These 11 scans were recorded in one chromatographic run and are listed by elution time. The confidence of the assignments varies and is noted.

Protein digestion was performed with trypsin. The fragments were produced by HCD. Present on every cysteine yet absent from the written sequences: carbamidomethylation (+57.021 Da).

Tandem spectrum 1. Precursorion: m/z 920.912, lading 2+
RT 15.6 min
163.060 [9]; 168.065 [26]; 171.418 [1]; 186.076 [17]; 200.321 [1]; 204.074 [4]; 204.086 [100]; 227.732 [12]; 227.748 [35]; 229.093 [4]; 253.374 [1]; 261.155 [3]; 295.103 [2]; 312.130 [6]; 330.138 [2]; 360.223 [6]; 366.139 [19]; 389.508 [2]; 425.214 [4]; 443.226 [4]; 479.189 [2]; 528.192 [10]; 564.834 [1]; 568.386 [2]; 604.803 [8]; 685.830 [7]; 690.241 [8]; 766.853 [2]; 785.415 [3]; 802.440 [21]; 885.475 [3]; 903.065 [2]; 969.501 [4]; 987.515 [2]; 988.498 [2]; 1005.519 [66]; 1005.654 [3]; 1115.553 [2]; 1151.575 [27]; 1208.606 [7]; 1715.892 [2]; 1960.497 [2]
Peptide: N[Glycan:HexNAc2Hex3Fuc1]NTIVNK
Match probability: 0.90
Formula: C73H125N13O41 | Monoisotopic mass: 1839.8096 Da
What each peak is:
- ox HexNAc-2H2O, 168.065
- ox HexNAc-H2O, 186.076
- ox HexNAc, 204.086
- b_2, 229.093
- y_2, 261.155
- b_3-H2O, 312.130
- b_3, 330.138
- y_3, 360.223
- ox HexHexNAc, 366.139
- b_4-H2O, 425.214
- b_4, 443.226
- ox Hex2HexNAc, 528.192
- Y2^2+, 604.803
- Y3^2+, 685.830
- Y4^2+, 766.853
- Y0, 802.440
- Y1, 1005.519
- Y1+Fuc, 1151.575
- Y2, 1208.606

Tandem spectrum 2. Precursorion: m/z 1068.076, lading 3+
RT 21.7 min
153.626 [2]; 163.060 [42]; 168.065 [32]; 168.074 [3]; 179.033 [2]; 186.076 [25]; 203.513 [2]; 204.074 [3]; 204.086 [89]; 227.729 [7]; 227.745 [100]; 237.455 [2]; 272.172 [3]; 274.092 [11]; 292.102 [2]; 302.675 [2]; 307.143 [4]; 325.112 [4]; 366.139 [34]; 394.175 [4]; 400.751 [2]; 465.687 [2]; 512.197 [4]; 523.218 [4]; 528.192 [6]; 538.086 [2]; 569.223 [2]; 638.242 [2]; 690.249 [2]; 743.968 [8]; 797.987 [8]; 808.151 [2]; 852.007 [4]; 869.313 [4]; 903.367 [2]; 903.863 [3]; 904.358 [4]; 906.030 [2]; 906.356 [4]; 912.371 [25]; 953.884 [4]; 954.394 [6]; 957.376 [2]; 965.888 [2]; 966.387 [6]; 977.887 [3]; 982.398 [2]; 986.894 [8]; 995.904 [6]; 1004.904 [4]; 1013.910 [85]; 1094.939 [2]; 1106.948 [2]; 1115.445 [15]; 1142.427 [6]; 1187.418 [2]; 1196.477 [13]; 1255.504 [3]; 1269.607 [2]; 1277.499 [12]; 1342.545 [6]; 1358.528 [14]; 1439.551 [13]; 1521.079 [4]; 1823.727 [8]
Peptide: NETHSICLACDESCK with an N-glycan of about 1378 Da, composition not settled
Match probability: 0.90
What each peak is:
- ox HexNAc-2H2O, 168.065
- ox HexNAc-H2O, 186.076
- ox HexNAc, 204.086
- y_2, 307.143
- ox HexHexNAc, 366.139
- y_3, 394.175
- y_4, 523.218
- ox Hex2HexNAc, 528.192
- y_5, 638.242
- Y2^3+, 743.968
- Y3^3+, 797.987
- Y4^3+, 852.007
- y_7, 869.313
- Y5^3+, 906.030
- Y5^3+ 13C, 906.356
- Y0^2+, 912.371
- y_8, 982.398
- Y1^2+, 1013.910
- Y2^2+, 1115.445
- y_9, 1142.427
- Y3^2+, 1196.477
- y_10, 1255.504
- Y4^2+, 1277.499
- y_11, 1342.545
- Y5^2+, 1358.528
- Y0, 1823.727

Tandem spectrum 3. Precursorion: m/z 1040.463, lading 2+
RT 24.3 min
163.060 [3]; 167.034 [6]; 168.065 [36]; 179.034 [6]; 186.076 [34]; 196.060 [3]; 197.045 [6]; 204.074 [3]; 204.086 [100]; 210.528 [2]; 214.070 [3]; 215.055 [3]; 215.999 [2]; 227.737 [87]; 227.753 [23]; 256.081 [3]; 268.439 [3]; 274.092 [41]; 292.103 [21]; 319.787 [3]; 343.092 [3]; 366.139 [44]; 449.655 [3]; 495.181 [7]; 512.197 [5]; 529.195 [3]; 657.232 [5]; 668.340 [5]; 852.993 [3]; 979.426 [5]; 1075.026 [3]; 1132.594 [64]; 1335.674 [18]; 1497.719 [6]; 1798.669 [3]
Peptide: unassigned

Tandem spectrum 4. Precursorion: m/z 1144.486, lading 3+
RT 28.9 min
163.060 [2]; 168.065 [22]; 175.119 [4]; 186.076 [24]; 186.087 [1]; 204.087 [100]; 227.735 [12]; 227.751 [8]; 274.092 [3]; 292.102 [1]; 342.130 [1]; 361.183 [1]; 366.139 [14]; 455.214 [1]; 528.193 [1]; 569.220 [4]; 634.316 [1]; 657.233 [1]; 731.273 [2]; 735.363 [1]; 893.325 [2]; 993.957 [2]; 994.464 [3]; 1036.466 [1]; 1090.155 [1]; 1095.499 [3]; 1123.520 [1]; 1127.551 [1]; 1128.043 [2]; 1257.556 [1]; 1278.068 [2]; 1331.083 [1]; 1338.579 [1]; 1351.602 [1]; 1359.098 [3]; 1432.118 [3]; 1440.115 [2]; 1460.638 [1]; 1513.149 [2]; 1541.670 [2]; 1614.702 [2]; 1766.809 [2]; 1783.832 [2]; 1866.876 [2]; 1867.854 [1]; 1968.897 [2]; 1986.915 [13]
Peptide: EETLLYDNATSSVADR carrying about 1648 Da of N-glycan of unsettled composition
Match probability: 0.90
What each peak is:
- ox HexNAc-2H2O, 168.065
- y_1, 175.119
- ox HexNAc-H2O, 186.076
- int(NA), 186.087
- ox HexNAc, 204.087
- b_3-H2O, 342.130
- y_3, 361.183
- ox HexHexNAc, 366.139
- b_4-H2O, 455.214
- ox Hex2HexNAc, 528.193
- y_6, 634.316
- y_7, 735.363
- Y1^2+, 993.957
- Y1^2+ 13C, 994.464
- Y2^2+, 1095.499
- Y4^2+, 1257.556
- Y5^2+, 1338.579
- Y0, 1783.832
- Y1, 1986.915

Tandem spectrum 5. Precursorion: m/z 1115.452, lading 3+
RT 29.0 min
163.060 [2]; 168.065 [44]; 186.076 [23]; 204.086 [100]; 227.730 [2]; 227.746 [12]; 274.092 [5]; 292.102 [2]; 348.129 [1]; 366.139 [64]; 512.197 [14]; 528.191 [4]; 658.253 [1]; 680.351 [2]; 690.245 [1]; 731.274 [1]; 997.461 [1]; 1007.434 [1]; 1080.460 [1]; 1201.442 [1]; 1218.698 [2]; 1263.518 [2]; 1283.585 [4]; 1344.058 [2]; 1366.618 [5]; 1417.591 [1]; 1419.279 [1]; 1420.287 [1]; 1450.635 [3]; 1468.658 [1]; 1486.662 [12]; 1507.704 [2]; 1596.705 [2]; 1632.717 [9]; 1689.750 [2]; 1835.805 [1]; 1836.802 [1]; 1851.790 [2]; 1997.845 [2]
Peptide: N[Glycan:HexNAc4Hex5Fuc1NeuAc1]ATGMEVGWYR via the M+1 peak
Match probability: 0.90
Formula: C135H211N21O74S | Monoisotopic mass: 3342.3114 Da
What each peak is:
- ox HexNAc-2H2O, 168.065
- ox HexNAc-H2O, 186.076
- ox HexNAc, 204.086
- ox NeuAc-H2O, 274.092
- ox NeuAc, 292.102
- ox HexHexNAc, 366.139
- ox HexHexNAcFuc, 512.197
- ox Hex2HexNAc, 528.191
- y_5, 680.351
- y_8, 997.461
- Y4^2+, 1007.434
- Y0, 1283.585
- Y1, 1486.662
- Y1+Fuc, 1632.717
- Y2, 1689.750
- Y2+Fuc, 1835.805
- Y2+Fuc 13C, 1836.802
- Y3, 1851.790

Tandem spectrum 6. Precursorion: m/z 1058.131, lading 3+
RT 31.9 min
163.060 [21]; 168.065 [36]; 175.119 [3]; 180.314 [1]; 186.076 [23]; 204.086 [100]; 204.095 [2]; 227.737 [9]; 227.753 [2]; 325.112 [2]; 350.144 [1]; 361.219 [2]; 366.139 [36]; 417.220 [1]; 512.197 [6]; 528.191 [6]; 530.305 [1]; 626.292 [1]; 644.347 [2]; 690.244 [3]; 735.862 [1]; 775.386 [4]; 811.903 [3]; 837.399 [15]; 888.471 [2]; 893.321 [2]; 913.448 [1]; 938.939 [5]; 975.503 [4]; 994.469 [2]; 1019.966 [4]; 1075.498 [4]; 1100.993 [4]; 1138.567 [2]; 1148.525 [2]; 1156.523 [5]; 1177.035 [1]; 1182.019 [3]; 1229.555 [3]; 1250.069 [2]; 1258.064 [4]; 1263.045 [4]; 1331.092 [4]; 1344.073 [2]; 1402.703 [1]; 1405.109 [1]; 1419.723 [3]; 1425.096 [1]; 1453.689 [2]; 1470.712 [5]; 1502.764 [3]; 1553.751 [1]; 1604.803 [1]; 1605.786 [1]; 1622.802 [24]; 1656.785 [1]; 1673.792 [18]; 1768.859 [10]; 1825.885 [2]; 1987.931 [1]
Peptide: unknown

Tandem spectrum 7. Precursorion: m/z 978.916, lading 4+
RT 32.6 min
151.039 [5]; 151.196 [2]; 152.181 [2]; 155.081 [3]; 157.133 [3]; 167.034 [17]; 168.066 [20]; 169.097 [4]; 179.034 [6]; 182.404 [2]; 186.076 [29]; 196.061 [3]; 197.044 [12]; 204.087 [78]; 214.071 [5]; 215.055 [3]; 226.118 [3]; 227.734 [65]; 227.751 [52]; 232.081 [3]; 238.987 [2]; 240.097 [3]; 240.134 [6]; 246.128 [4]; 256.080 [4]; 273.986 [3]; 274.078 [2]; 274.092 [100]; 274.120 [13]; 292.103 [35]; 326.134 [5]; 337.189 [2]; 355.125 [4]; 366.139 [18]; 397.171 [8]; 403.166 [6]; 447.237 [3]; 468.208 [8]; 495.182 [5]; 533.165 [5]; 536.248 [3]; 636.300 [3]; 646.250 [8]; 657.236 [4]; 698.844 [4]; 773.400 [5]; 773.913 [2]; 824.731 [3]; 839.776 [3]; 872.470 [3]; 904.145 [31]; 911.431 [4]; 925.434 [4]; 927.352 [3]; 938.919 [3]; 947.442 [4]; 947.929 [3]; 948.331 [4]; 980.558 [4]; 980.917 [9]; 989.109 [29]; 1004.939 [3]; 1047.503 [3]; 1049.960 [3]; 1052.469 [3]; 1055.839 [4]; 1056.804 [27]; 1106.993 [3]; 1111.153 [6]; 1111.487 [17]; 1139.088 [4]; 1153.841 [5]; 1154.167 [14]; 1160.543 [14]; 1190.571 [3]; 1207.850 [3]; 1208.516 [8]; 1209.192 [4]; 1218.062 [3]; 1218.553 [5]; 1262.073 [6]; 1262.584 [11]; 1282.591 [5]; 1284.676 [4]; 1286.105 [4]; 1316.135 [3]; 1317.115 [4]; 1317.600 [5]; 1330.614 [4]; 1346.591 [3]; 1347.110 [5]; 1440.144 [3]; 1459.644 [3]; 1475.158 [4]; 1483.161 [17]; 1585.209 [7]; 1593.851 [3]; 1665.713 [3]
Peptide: no reliable match

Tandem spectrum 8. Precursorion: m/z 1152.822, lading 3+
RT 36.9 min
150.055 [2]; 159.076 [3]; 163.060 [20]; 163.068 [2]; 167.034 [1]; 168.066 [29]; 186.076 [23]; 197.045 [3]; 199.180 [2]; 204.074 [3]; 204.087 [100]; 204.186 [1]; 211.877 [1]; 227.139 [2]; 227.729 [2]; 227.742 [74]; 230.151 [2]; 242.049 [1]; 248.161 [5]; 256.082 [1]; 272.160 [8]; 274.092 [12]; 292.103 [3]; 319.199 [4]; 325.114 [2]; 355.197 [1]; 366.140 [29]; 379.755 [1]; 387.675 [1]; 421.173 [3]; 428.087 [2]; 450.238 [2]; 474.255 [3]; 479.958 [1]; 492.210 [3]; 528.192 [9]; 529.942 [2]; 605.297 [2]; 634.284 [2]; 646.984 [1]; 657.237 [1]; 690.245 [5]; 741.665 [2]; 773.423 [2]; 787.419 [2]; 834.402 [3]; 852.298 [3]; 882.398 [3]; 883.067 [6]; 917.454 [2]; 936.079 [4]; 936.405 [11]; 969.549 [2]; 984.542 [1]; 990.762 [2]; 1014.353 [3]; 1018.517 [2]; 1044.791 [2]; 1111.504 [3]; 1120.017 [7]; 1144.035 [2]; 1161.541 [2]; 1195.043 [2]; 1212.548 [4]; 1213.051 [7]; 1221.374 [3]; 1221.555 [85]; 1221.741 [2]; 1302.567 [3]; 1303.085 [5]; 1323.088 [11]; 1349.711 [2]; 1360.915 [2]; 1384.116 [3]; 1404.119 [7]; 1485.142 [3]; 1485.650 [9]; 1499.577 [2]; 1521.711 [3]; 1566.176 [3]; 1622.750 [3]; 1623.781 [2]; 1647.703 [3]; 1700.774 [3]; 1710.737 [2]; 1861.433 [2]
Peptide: none found

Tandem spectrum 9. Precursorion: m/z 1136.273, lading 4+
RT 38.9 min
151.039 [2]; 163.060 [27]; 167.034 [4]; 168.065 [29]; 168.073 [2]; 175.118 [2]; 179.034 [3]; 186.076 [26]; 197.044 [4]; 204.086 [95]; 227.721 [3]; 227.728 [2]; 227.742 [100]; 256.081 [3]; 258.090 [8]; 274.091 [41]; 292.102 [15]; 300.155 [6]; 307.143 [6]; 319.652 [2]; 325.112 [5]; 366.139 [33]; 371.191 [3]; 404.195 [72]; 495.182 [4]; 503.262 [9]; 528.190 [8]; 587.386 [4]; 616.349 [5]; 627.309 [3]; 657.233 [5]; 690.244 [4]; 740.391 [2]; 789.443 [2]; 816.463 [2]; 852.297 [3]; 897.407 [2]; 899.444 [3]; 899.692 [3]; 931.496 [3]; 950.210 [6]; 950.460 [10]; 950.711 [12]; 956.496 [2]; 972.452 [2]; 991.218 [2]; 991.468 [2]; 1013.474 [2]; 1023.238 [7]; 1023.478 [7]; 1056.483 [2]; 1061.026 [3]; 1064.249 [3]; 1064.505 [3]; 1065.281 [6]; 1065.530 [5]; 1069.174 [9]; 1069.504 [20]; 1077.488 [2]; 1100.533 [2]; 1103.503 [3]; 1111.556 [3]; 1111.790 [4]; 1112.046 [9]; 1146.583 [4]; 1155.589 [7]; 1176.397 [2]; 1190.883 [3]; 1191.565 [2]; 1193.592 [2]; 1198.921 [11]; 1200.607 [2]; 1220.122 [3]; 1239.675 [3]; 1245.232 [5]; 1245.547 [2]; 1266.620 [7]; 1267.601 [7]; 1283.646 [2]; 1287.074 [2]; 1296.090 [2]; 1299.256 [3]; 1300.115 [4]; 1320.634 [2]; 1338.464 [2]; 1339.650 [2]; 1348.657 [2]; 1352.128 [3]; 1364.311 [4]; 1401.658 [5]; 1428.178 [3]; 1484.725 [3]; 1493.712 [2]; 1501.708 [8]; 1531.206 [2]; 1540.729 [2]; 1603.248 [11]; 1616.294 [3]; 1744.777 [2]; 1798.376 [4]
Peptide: no peptide assigned

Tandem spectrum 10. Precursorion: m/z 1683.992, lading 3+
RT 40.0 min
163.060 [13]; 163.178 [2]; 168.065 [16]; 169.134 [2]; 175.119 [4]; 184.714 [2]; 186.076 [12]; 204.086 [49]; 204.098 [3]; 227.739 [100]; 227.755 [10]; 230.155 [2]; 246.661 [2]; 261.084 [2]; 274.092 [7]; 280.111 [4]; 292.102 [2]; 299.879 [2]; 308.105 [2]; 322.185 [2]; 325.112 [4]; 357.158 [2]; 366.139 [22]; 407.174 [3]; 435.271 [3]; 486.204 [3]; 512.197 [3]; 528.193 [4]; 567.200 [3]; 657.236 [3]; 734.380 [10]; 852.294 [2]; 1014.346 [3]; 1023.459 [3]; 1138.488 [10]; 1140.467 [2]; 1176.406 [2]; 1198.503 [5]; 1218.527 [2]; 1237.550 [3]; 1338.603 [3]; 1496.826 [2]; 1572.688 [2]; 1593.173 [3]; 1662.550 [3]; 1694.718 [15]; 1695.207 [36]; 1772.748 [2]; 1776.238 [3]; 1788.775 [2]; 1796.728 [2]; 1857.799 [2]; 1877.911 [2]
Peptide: CFVCPVEYNNDTNSFTVDCEPSDLFR with an N-glycan of about 1865 Da, composition not settled
Match probability: 0.90
What each peak is:
- ox HexNAc-2H2O, 168.065
- y_1, 175.119
- ox HexNAc-H2O, 186.076
- ox HexNAc, 204.086
- a_2, 280.111
- b_2, 308.105
- y_2, 322.185
- int(VCP), 357.158
- ox HexHexNAc, 366.139
- b_3, 407.174
- y_3, 435.271
- int(CPVE), 486.204
- ox Hex2HexNAc, 528.193
- b_4, 567.200
- y_6, 734.380
- y_8, 1023.459
- y_9, 1138.488
- y_10, 1237.550
- y_11, 1338.603
- y_13, 1572.688
- Y0^2+, 1593.173
- Y1^2+, 1694.718
- Y1^2+ 13C, 1695.207

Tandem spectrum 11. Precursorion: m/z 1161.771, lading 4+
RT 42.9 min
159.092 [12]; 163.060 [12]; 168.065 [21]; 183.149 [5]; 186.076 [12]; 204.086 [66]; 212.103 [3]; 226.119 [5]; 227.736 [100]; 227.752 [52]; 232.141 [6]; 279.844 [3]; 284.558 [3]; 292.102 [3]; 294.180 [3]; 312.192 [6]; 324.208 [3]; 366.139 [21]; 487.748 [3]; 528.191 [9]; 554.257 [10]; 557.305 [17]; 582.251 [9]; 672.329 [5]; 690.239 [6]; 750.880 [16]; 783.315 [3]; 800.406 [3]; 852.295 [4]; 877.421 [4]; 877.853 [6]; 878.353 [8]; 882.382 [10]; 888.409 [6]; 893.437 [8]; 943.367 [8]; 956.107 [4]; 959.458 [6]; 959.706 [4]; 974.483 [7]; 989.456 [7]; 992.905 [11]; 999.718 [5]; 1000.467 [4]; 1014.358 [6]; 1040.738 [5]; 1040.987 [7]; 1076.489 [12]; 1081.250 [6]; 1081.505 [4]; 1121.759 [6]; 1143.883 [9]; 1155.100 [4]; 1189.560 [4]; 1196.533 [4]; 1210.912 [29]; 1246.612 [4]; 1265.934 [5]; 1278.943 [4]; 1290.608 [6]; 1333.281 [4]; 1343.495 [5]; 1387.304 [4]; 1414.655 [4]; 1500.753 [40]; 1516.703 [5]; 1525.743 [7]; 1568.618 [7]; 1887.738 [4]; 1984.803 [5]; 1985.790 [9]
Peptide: TDDLHPTLPAGQYYLN[Glycan:HexNAc2Hex5]ITYNYPVHFFDGR
Match probability: 0.90
Formula: C206H299N41O81 | Monoisotopic mass: 4643.0538 Da
What each peak is:
- ox HexNAc-2H2O, 168.065
- ox HexNAc-H2O, 186.076
- ox HexNAc, 204.086
- int(PAG), 226.119
- y_2, 232.141
- int(PTL-H2O), 294.180
- int(PTL), 312.192
- ox HexHexNAc, 366.139
- y_8^2+, 487.748
- ox Hex2HexNAc, 528.191
- a_5, 554.257
- b_5, 582.251
- y_7, 877.421
- b_8, 893.437
- y_8, 974.483
- Y3^4+, 999.718
- Y1^3+, 1210.912
- b_12, 1246.612
- y_11, 1414.655